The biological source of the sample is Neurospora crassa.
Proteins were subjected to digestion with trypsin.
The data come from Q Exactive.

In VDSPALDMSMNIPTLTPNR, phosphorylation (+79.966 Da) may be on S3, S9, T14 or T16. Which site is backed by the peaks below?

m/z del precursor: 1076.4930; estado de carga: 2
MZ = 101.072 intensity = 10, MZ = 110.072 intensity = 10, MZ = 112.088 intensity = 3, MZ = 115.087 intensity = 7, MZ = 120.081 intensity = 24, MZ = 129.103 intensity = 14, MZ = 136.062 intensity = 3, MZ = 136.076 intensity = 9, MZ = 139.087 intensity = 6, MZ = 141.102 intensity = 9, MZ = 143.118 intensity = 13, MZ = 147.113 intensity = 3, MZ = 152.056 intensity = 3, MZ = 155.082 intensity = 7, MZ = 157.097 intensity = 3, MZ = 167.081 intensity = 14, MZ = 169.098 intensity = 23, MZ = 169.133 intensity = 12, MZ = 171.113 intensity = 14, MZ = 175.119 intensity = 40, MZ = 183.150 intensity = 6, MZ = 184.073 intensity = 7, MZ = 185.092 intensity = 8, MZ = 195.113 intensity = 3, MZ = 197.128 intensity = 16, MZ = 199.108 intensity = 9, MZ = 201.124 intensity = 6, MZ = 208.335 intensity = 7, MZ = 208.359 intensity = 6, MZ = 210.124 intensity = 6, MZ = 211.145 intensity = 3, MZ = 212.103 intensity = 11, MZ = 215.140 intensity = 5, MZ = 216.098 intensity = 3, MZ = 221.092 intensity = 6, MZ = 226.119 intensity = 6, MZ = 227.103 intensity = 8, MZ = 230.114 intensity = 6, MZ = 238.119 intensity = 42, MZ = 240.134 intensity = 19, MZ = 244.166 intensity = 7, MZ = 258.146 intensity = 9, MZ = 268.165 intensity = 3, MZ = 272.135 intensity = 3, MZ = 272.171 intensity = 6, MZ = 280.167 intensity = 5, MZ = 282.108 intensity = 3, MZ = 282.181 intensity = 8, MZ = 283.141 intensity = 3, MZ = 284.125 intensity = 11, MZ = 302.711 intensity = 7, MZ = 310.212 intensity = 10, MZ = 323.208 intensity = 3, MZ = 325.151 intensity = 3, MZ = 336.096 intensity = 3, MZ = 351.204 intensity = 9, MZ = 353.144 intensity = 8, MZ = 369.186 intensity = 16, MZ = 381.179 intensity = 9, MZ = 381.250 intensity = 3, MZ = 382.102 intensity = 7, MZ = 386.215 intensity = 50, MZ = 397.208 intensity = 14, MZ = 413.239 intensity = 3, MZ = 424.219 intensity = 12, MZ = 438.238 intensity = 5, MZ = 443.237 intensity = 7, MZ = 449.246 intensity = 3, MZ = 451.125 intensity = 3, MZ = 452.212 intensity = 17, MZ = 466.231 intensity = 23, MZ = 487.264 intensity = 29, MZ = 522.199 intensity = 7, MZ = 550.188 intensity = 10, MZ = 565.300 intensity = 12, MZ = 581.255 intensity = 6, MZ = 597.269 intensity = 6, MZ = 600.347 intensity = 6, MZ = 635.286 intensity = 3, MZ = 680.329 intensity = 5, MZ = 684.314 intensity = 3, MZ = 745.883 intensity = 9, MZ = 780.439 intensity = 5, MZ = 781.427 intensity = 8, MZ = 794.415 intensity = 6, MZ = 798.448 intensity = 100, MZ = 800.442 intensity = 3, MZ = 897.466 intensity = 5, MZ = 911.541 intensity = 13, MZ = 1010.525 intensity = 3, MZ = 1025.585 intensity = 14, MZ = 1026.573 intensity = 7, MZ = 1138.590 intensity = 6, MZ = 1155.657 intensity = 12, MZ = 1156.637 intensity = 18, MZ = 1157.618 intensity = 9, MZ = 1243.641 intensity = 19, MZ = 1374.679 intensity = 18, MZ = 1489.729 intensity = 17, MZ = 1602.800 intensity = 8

The site is S3, and the peptide is written VDS[Phospho]PALDMSMNIPTLTPNR. S3 accounts for y11+ at 1243.641, y12+ at 1374.679 and y13+ at 1489.729, which S9 cannot do. For y7+ at 798.448, y10+ at 1156.637 and y11+ at 1243.641, S3 gives a match and placement on T14 gives none. Evidence: y4+ at 487.264, y7+ at 798.448 and y11+ at 1243.641. Fits S3. Does not fit T16.

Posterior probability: 0.99
Explained peaks: [(798.448, "y7+"), (386.215, "y3+"), (175.119, "y1+"), (487.264, "y4+"), (169.098, "PA internal"), (1243.641, "y11+"), (1156.637, "y10+"), (1374.679, "y12+"), (452.212, "b5-H3PO4+"), (1489.729, "y13+"), (369.186, "y3-NH3+"), (197.128, "TL-H2O internal"), (171.113, "PT-CO internal"), (1025.585, "y9+"), (397.208, "PALD internal"), (911.541, "y8+"), (565.300, "b6-H3PO4+"), (284.125, "b3-H3PO4+"), (212.103, "PN internal"), (550.188, "b5+"), (199.108, "PT internal"), (381.179, "b4-H3PO4+"), (141.102, "PA-CO internal"), (781.427, "y7-NH3+"), (1602.800, "y14+"), (282.181, "PAL internal"), (522.199, "a5+"), (382.102, "b3+"), (183.150, "IP-CO internal"), (1138.590, "y10-H2O+"), (600.347, "y5+"), (680.329, "b7-H3PO4+"), (780.439, "y7-H2O+"), (215.140, "TL internal"), (211.145, "IP internal"), (112.088, "immonium R-NH3"), (336.096, "S[Phospho]PA internal"), (451.125, "DS[Phospho]PA internal"), (272.135, "y2-NH3+"), (413.239, "PTLT internal")]